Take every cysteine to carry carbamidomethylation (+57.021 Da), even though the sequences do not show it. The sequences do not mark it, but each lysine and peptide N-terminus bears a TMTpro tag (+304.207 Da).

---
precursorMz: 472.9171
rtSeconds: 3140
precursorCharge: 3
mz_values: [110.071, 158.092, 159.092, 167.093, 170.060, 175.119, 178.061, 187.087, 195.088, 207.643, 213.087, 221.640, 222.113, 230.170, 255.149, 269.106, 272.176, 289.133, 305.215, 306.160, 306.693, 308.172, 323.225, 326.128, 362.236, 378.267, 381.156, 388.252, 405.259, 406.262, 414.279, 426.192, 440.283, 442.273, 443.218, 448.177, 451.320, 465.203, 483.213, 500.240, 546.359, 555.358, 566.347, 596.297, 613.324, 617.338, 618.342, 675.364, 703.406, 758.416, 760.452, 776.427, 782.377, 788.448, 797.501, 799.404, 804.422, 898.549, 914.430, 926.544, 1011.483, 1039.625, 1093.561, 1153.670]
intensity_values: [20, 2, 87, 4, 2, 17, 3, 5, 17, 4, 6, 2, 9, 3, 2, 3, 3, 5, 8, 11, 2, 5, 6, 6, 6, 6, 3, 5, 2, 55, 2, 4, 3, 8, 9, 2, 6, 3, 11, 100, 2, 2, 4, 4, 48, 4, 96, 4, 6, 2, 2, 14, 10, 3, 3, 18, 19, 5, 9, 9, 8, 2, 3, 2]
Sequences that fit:
- TPDWLGHMR	0.99
Modified residues: only the fixed ones; Elemental formula: C57[13C]7H98N16[15N]2O16S; Monoisotopic mass: 1415.7304 Da; Precursor error: -0.7 ppm; Share of listed intensity explained: 83%; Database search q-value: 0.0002; Source protein: Phosphofurin acidic cluster sorting protein 1 (Pacs1, O88588); Protein positions: 648-656; Measured neutral mass: 1415.729 Da
Annotated peaks: 110.071 is H immonium, 158.092 is y1-NH3, 159.092 is W immonium, 167.093 is internal GH-CO, 175.119 is y1, 195.088 is internal GH, 213.087 is internal PD, 222.113 is y3 2+, 269.106 is internal HM, 289.133 is y2-NH3, 305.215 is tag ion, 306.160 is y2, 308.172 is internal LGH, 326.128 is internal GHM, 378.267 is a1, 406.262 is b1, 426.192 is y3-NH3, 443.218 is y3, 483.213 is y4-NH3, 500.240 is y4, 596.297 is y5-NH3, 613.324 is y5, 618.342 is b3, 776.427 is a4, 782.377 is y6-NH3, 799.404 is y6, 804.422 is b4, 914.430 is y7, 1011.483 is y8

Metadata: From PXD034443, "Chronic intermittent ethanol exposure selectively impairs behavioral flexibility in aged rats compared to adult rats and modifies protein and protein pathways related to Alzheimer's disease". The specimen is from Rattus norvegicus. Recorded for this sample: material: hippocampus; time: aged (70 weeks old at start); tmt mix: ethanol gavage and water gavage rats; fraction: 7. Proteolytic enzyme: trypsin. Mass spectrometer used: Q Exactive HF.